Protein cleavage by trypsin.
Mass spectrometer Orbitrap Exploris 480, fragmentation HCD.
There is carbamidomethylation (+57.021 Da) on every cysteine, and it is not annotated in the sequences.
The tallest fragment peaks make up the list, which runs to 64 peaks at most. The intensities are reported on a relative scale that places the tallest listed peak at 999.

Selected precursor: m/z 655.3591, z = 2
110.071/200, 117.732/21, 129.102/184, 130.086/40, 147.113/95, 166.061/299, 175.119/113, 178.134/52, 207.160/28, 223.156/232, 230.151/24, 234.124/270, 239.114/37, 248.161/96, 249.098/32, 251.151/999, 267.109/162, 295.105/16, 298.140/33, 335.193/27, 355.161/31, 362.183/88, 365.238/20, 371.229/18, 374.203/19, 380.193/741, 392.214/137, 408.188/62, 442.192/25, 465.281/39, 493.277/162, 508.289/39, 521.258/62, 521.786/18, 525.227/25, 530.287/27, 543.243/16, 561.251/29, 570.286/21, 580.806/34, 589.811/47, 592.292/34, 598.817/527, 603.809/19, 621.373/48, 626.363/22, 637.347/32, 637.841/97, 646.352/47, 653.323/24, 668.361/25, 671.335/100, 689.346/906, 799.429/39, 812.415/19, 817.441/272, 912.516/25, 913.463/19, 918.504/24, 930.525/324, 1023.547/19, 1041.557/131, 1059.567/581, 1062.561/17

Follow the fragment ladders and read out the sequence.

From precursor m/z 655.3591 and charge 2+, the neutral mass comes to 1308.704 Da.

y fragments, read from the C-terminus, starting with one water and one proton (19.018):
y1 147.113: +128.095 = K
y2 248.161: +101.048 = T
y3 335.193: +87.032 = S
y4 392.214: +57.021 = G
y5 521.258: +129.044 = E
y6 592.292: +71.034 = A
y7 689.346: +97.054 = P
y8 817.441: +128.095 = K
y9 930.525: +113.084 = L/I
y10 1059.567: +129.042 = E
Delta (MH+ - last y): 250.14 = perhaps H + L/I (order unknown)

Stepping through the b ions from the N-terminus, beginning from a proton (1.007):
b2 251.151: +250.144 = perhaps H + L/I (order unknown)
b3 380.193: +129.042 = E
b4 493.277: +113.084 = L/I
b5 621.373: +128.096 = K
b? 918.504: +297.131 = a gap that this step does not resolve
b? 1062.561: +144.057 = perhaps G + S (order unknown)
Spacing between the final b ion and MH+ minus water: 229.14 = perhaps K + T (order unknown)

Partial sequence: <gap 250.144>ELKPAEGSTK. Any L could be I.

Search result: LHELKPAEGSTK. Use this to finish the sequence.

LH weighs 250.143, for the gap of 250.144.
Its calculated mass is 1308.704 Da, and the precursor gives 1308.704.

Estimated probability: 0.99
Fragment assignments: 110.071 (H immonium), 129.102 (y_1-H2O), 130.086 (y_1-NH3), 147.113 (y_1), 223.156 (a_2), 230.151 (y_2-H2O), 239.114 (internal HE-CO), 248.161 (y_2), 249.098 (internal HE-H2O), 251.151 (b_2), 267.109 (internal HE), 298.140 (internal PAE), 335.193 (y_3), 355.161 (internal PAEG), 362.183 (b_3-H2O), 371.229 (internal ELK), 374.203 (y_4-H2O), 380.193 (b_3), 392.214 (y_4), 442.192 (internal PAEGS), 465.281 (a_4), 493.277 (b_4), 508.289 (internal HELK), 521.258 (y_5), 530.287 (y_10^2), 543.243 (internal PAEGST), 589.811 (y_11-H2O^2), 592.292 (y_6), 598.817 (y_11^2), 621.373 (b_5), 646.352 (prec-H2O^2), 671.335 (y_7-H2O), 689.346 (y_7), 799.429 (y_8-H2O), 817.441 (y_8), 912.516 (y_9-H2O), 918.504 (b_8), 930.525 (y_9), 1041.557 (y_10-H2O), 1059.567 (y_10), 1062.561 (b_10)